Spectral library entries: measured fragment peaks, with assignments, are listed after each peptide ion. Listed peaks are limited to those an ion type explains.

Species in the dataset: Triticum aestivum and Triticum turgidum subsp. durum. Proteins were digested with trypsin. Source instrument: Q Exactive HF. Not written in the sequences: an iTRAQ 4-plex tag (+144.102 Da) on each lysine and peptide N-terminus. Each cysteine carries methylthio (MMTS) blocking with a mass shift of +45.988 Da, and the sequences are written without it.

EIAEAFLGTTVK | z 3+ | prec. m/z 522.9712
120.081 482 immonium F
145.109 142 cleaved tag
159.077 24 internal GT
171.112 23 internal LG
274.151 103 b1
291.215 703 y1
387.236 155 b2
390.283 261 y2
458.274 162 b3
491.330 183 y3
559.323 36 a4
587.314 400 b4
592.380 81 y4
631.387 329 y5-H2O
649.400 340 y5
658.353 999 b5
777.421 85 a6
805.420 369 b6
ID confidence: confident